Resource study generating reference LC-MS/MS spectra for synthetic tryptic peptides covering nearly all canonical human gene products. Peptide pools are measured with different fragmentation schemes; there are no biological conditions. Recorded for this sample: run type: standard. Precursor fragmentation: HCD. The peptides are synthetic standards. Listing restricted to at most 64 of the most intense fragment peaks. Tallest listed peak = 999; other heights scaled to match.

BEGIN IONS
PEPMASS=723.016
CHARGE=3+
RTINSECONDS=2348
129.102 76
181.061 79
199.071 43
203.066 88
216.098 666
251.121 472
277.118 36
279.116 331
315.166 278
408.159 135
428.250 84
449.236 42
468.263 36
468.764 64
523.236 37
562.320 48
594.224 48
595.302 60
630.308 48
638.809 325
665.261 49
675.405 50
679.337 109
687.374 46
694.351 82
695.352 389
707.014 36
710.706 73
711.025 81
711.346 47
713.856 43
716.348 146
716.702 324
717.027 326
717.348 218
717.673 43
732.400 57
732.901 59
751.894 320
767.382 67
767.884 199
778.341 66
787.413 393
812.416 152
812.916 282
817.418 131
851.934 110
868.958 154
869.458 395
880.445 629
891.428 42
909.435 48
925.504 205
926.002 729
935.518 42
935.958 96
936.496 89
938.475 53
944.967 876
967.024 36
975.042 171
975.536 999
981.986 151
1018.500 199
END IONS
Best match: MFEGEALLSQDAEDVKTQR (confidence 0.99)
Modified residues: none
Elemental formula: C91H147N25O34S
Calculated mass: 2166.0263 Da
Explained intensity: 39%
Bond coverage: 8 of 18
Precursor neutral mass: 2166.026 Da
What each peak is:
* 944.97 = y17 2+
* 880.45 = y16 2+
* 251.12 = a2
* 787.41 = y14 2+
* 695.35 = y12 2+
* 279.12 = b2
* 638.81 = y11 2+
* 751.89 = y13 2+
* 1018.50 = y18 2+
* 408.16 = b3
* 851.93 = y15 2+
* 679.34 = y18 3+
* 935.96 = y17-H2O 2+
* 778.34 = b7
* 665.26 = b6
* 594.22 = b5
* 891.43 = b8
* 277.12 = internal-FE
Probable second peptide in the scan: SQVLLC(cam)GEVKNPYLLTSNK/3 at m/z 721.72, with b2 216.10, b3 315.17, b4 428.25, y4 449.24, y5 562.32, y6 675.41, y8 935.52